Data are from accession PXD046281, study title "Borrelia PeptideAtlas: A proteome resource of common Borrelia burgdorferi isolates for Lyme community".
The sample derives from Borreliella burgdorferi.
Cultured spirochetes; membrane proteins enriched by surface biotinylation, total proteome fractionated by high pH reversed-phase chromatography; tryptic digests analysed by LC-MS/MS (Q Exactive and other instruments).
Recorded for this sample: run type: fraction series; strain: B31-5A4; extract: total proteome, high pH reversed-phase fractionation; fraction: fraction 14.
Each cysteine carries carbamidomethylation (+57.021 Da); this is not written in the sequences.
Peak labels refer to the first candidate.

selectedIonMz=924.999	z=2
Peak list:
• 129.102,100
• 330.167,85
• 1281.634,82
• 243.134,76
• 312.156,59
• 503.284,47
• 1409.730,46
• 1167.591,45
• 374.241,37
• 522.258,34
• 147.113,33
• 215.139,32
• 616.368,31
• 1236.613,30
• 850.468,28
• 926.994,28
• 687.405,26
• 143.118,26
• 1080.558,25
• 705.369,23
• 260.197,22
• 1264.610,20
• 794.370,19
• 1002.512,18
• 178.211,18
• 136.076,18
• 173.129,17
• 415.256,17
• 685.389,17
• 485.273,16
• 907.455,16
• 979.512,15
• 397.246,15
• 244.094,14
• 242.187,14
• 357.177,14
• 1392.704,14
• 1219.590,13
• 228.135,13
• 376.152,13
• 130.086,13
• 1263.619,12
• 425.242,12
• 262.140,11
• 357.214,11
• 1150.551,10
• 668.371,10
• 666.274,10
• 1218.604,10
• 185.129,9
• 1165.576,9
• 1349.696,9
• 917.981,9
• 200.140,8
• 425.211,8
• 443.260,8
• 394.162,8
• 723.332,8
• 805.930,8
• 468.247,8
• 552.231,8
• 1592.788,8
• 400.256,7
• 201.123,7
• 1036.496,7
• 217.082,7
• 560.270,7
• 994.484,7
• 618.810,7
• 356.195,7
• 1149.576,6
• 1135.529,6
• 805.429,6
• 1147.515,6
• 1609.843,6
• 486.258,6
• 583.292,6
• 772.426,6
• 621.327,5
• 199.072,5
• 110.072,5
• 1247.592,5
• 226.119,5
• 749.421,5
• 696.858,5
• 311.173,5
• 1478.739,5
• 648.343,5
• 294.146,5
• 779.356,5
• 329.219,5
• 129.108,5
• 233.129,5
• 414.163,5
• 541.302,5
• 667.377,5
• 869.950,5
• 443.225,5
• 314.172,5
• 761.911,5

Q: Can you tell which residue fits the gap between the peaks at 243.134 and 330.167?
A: Gap of 87.033 observed, consistent with residue mass 87.032 for serine (S).

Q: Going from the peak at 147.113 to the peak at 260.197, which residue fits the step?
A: Spacing 113.084 -> leucine or isoleucine (L/I), residue mass 113.084.

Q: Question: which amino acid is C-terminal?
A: K, that is, lysine.

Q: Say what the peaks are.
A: 129.102: y1-H2O | 130.086: y1-NH3 | 147.113: y1 | 215.139: a2 | 242.187: y2-H2O | 243.134: b2 | 260.197: y2 | 312.156: b3-H2O | 330.167: b3 | 357.177: int(ENI) | 357.214: y3-NH3 | 374.241: y3 | 425.242: b4-H2O | 485.273: y4-H2O | 486.258: y4-NH3 | 503.284: y4

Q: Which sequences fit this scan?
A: [+42.0106]-SISIDTIKELGFENIK
Assignment confidence: almost certain, 99%
Alternatives: none found

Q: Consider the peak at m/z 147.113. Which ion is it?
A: m/z: 147.113 | Ion: y1 | Description: the last residue (K), charge 1+

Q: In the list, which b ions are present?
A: b2 and b3.

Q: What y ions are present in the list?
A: y1, y2, y3 and y4.